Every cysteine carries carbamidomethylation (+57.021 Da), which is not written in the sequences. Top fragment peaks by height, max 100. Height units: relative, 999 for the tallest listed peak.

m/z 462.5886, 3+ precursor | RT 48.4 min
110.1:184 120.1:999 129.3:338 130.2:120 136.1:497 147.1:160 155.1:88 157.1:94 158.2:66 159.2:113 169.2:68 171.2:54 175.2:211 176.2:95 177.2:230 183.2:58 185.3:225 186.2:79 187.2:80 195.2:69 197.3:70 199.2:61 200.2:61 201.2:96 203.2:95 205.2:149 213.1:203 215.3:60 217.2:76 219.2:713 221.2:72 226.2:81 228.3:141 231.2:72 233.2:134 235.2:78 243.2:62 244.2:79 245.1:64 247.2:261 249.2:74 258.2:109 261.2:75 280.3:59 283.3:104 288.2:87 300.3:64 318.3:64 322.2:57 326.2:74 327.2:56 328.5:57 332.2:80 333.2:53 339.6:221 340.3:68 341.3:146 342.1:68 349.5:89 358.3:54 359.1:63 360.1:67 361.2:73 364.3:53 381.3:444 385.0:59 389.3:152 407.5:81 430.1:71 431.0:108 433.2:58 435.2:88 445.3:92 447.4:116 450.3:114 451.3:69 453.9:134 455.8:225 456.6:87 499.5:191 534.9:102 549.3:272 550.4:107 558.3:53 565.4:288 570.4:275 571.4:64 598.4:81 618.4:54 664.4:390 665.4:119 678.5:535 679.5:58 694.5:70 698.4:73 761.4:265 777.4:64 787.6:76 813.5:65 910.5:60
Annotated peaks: 175.2: y1 +R | 288.2: y2 +I | 570.4: y5 +PQG | 698.4: y6 +K | 813.5: y7 +D | 407.5: y7(2+) | 910.5: y8 +P | 455.8: y8(2+) | 499.5: y9(2+) +S | 534.9: y10(2+) +A | 205.2: b2 +GF | 318.3: b3 +L | 389.3: b4 +A | 157.1: y1-H2O | 187.2: b2-H2O | 300.3: b3-H2O | 177.2: a2 | 120.1: imm. F | 571.4: y5 iso1
ID: GFLASPDKPQGIR - 0.99
Molecular formula: C62H100N18O18
Bonds covered: 9 of 12
Order taken from the database: G1-F2, P9-G11

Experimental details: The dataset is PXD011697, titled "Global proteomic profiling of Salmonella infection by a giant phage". Sample conditions: organism: Salmonella enterica serovar Typhimurium; material: cells; medium: M9CA medium with glucose. Cleavage enzyme: trypsin. Analysis was carried out on Orbitrap Fusion Lumos. Fragments were measured at unit resolution, so match them within 0.5 m/z.